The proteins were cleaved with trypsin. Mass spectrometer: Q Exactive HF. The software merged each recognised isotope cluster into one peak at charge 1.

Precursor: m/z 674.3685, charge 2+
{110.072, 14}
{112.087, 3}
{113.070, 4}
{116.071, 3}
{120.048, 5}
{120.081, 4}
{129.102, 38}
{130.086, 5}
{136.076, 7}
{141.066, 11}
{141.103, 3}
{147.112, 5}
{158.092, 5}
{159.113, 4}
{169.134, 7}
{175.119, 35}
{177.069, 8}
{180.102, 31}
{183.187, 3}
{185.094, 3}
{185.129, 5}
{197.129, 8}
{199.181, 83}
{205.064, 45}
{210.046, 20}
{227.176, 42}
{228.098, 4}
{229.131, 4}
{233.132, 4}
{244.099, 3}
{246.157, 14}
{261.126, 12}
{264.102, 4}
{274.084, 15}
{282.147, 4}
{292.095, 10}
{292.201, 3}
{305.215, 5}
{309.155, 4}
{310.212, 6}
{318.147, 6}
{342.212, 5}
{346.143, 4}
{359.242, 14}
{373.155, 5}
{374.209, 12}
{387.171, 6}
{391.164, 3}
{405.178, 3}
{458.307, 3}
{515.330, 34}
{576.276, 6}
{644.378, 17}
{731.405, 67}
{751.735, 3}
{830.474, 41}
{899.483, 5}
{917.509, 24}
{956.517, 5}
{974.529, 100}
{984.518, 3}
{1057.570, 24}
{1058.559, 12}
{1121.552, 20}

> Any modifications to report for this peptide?
Yes - oxidation on M3.

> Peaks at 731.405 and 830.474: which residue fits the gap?
For a gap of 99.069, the match is valine (V), with residue mass 99.068.

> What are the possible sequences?
LLM[Oxidation]GSVSEGVIAR
Match confidence: very strong, 99%

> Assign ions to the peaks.
112.09 Imm-R-NH3; 158.09 y1-NH3; 175.12 y1; 177.07 M[Oxidation]G-CO internal; 185.13 IA internal; 199.18 a2; 205.06 M[Oxidation]G internal; 227.18 b2; 229.13 y2-NH3; 233.13 LM[Oxidation]-CO internal; 246.16 y2; 261.13 LM[Oxidation] internal; 274.08 M[Oxidation]GS-H2O internal; 292.10 M[Oxidation]GS internal; 310.21 b3-CH4SO; 318.15 LM[Oxidation]G internal; 342.21 y3-NH3; 359.24 y3; 374.21 b3; 391.16 M[Oxidation]GSV internal; 405.18 LM[Oxidation]GS internal; 458.31 y4; 515.33 y5; 644.38 y6; 731.41 y7; 830.47 y8; 917.51 y9; 956.52 y10-H2O; 974.53 y10; 1057.57 y11-CH4SO

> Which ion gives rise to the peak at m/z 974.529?
m/z: 974.529 | Ion: y10 | Description: the last 10 residues (GSVSEGVIAR), charge 1+